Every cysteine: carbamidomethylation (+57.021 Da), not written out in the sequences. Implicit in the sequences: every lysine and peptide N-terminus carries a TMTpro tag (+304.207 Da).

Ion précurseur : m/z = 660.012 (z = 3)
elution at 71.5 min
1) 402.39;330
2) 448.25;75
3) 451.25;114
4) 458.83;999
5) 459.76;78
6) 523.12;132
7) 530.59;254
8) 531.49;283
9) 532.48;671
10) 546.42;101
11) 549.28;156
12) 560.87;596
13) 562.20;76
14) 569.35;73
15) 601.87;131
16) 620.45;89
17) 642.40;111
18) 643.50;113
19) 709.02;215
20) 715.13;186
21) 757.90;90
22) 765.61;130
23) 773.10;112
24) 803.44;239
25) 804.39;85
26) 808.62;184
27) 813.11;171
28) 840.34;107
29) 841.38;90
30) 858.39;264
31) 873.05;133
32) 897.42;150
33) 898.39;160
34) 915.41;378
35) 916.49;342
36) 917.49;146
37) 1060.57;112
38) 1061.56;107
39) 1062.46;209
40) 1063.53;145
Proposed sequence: AVAEQLFGPQAQAENT
Reliability: 90%
Monoisotopic mass: 1977.0128 Da; Share of listed intensity explained: 60%; Backbone bonds with an ion: 9 of 15; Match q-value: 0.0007; Protein: Retinaldehyde-binding protein 1 (RLBP1, P12271); Position in protein: 300-315; Organism: Homo sapiens; Residues the ladder does not order: A1-A3, E4-Q5, P9-A11, N15-T16
Assignments: 402.39: b5²⁺, 458.83: b6²⁺, 532.48: b7²⁺, 546.42: b3, 560.87: b8²⁺, 562.20: y5, 709.02: b11²⁺, 773.10: b12²⁺, 803.44: b5, 804.39: b5 isotope, 808.62: b13²⁺, 840.34: y8-H2O, 858.39: y8, 873.05: b14²⁺, 897.42: y9-H2O, 915.41: y9, 1062.46: y10

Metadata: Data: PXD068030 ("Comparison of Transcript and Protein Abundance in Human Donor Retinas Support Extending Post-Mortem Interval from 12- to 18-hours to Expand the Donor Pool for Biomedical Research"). Sampled organism(s): Homo sapiens. Recorded for this sample: material: retina (macular punch inferior to fovea); mixed in multiplex: post-mortem interval 12 h and 18 h, 7 donors; fraction: high pH fraction 26% acetonitrile. Digestion: trypsin. Acquired on Orbitrap Eclipse with CID. MS2 resolution: low (0.5 m/z tolerance).